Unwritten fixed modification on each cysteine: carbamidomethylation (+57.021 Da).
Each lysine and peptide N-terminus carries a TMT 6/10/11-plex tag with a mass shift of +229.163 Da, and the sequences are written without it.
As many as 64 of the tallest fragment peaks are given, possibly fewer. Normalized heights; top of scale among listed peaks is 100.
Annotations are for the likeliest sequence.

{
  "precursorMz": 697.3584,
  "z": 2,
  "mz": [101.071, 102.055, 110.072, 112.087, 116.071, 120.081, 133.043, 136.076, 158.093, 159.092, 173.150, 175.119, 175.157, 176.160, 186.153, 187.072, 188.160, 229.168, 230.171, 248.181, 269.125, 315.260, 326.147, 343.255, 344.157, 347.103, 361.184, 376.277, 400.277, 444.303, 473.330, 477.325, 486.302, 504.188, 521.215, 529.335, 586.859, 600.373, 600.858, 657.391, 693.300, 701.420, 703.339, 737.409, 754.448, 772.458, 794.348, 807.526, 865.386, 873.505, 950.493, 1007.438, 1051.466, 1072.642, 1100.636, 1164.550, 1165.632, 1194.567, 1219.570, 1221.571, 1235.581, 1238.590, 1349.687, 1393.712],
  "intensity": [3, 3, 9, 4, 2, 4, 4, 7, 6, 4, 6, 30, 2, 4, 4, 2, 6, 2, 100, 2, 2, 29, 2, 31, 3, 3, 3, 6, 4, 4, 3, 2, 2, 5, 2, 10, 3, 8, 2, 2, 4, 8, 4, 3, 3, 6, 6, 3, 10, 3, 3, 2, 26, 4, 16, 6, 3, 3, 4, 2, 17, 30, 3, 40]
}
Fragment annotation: y1+ = 175.119, y3+ = 361.184, y4+ = 521.215, y6+ = 693.300, y7+ = 794.348, y8+ = 865.386, y9+ = 1051.466, b1+ = 343.255, b2+ = 529.335, b3+ = 600.373, b4+ = 701.420, b5+ = 772.458, b6+ = 873.505, y1-NH3+ = 158.093, y3-NH3+ = 344.157, y4-NH3+ = 504.188, b5-H2O+ = 754.448, a1+ = 315.260, parent+ = 1393.712, int CGE = 347.103, imm E = 102.055, imm R-NH3 = 112.087, imm C(cam) = 133.043, imm W = 159.092, whole tag = 230.171
Best hit: IWATATCGER (0.99)
Mods: only the fixed ones | Formula: C57[13C]4H97N16[15N]O18S | Calculated mass: 1392.7023 Da | Bond coverage: 8 of 9 | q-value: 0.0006 | Protein: Laminin subunit alpha-3 (LAMA3, Q16787) | Position in protein: 60-69 | Species: Homo sapiens | Order taken from the database: G8-E9

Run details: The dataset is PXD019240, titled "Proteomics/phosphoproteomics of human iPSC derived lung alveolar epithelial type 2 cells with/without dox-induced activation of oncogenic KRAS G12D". Source organism: Homo sapiens. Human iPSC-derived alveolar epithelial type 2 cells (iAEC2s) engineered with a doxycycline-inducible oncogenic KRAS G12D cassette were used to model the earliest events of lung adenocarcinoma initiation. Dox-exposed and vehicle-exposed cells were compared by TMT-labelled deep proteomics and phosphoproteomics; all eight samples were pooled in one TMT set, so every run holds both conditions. Recorded for this sample: strain: iPSC line with NKX2-1 GFP and SFTPC tdTomato reporters; material: iPSC-derived alveolar epithelial type 2 cells; genotype: doxycycline-inducible KRAS G12D in AAVS1; extract: whole proteome; tmt mix: doxycycline vs vehicle. Peptides were generated by digestion with trypsin. The instrument was Q Exactive HF-X. The peak lists were processed by MaxQuant, which moves fragments of known charge to their 1+ m/z.